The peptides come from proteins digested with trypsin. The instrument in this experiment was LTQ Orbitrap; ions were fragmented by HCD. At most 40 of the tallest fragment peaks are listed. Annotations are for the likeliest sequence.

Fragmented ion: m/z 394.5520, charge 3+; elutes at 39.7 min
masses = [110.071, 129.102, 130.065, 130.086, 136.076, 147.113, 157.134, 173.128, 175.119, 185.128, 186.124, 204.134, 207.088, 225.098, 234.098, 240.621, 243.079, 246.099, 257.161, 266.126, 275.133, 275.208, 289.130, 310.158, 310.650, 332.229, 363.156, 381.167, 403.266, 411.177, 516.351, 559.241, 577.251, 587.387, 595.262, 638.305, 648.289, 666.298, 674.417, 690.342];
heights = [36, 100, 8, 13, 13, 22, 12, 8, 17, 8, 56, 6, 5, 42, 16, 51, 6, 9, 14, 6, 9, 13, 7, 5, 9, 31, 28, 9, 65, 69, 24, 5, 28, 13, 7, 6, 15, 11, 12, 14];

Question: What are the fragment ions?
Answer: 110.071 -> immonium H, 129.102 -> y1-H2O+, 130.086 -> y1-NH3+, 147.113 -> y1+, 157.134 -> int(AL-CO), 185.128 -> int(AL), 186.124 -> int(GK), 207.088 -> b2-H2O+, 225.098 -> b2+, 257.161 -> int(AGK), 275.208 -> y2+, 289.130 -> b5-H2O++, 332.229 -> y3+, 403.266 -> y4+, 411.177 -> b3+, 516.351 -> y5+, 577.251 -> b5-H2O+, 587.387 -> y6+, 595.262 -> b5+, 638.305 -> a6+, 648.289 -> b6-H2O+, 666.298 -> b6+, 674.417 -> y7+

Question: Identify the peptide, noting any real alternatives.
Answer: HSWPSALAGKK (confident)